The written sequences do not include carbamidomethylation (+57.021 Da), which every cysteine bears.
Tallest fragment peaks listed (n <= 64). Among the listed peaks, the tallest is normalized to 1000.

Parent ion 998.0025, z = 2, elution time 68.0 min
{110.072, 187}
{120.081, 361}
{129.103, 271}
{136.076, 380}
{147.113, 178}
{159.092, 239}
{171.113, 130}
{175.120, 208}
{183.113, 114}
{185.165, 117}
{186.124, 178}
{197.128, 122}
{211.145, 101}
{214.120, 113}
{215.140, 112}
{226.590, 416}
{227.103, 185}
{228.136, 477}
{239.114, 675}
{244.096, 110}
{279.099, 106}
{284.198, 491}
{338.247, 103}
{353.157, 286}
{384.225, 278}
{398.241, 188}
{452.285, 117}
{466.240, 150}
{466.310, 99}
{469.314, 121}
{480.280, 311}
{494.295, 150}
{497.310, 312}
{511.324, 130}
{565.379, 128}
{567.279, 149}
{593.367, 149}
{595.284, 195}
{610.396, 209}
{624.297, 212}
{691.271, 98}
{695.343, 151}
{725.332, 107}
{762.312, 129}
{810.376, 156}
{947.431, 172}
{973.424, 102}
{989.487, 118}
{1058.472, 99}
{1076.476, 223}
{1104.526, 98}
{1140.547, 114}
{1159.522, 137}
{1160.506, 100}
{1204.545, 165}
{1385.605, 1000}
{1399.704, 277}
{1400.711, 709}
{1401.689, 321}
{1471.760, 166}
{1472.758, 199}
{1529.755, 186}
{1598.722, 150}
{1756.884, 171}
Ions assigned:
ion	m/z
Y immonium	136.076
W immonium	159.092
b2	171.113
internal-DAG	244.096
b3	284.198
internal-GIIN	398.241
b5-NH3	494.295
b5	511.324
y4	567.279
b6-NH3	593.367
b6	610.396
y5	624.297
internal-PEWYD	691.271
y6	695.343
internal-PEWYDA	762.312
y7	810.376
y8	973.424
precursor-NH3 2+	989.487
y9	1159.522
y11	1385.605
y13	1598.722
Peptide call: IGIINVPEWYDAGKEQY, high, 99%
Error: +6.0 ppm
Share of listed intensity explained: 33%
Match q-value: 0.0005
Neutral mass: 1993.990 Da
Termini: one end was not made by the enzyme
Order not fixed by the main ion series: I1-G2, P7-E8, K14-Y17

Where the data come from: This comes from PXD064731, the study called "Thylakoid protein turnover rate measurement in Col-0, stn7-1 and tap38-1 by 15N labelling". The material is from Arabidopsis thaliana. Sample details: strain: Col-0; genotype: wild type; treatment: 15N metabolic labelling. Enzyme: trypsin. Fragmentation by HCD; spectra measured on Orbitrap Exploris 240.